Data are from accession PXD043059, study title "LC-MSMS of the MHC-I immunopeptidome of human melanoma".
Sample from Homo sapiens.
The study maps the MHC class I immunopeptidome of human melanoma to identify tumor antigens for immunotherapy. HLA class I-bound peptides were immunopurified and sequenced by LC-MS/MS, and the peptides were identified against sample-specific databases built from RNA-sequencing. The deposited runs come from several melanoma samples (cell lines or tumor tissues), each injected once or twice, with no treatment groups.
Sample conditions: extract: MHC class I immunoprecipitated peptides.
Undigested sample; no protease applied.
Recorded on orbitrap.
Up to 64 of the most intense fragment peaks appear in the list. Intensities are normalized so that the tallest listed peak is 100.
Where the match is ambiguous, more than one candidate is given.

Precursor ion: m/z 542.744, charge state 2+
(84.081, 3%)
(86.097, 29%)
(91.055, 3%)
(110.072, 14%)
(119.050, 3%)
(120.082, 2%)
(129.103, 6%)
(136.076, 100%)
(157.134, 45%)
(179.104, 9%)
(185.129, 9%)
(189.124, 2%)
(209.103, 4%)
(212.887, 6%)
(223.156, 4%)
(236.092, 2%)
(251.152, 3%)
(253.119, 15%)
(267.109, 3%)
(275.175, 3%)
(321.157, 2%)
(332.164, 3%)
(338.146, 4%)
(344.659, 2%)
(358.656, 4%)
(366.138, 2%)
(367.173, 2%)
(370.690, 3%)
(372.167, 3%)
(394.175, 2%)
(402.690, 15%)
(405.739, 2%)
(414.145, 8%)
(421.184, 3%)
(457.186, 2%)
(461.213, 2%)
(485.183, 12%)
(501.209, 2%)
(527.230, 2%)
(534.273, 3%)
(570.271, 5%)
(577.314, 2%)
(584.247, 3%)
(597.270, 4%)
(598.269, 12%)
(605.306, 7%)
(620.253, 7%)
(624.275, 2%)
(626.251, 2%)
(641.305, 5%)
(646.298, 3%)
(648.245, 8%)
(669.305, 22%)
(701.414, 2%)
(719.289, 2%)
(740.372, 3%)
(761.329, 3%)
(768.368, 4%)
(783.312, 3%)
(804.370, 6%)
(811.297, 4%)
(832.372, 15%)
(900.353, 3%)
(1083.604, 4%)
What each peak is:
ion	m/z
y2	253.119
y5	624.275
y7	900.353
b2	185.129
b3	332.164
b4	461.213
b5	598.269
b6	669.305
b7	832.372
b5-CH4SO	534.273
b6-CH4SO	605.306
b7-CH4SO	768.368
a2	157.134
a5	570.271
a7	804.370
internal HA	209.103
internal EH	267.109
internal EHA	338.146
internal HAY	372.167
internal M(+15.99)EH	414.145
internal M(+15.99)EHA	485.183
internal EHAY	501.209
internal IM(+15.99)EH	527.230
imm(L/I)	86.097
imm(H)	110.072
imm(Y)	136.076
Candidate: AIM(+15.99)EHAYYA
Estimated confidence: 99%
Modifications: oxidation on M3 | Bond coverage: 6 of 8 | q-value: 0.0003 | Source protein: 1,4-alpha-glucan-branching enzyme (GBE1, Q04446) | Species: Homo sapiens | Precursor neutral mass: 1083.473 Da | Residues the ladder does not order: A1-I2, Y8-A9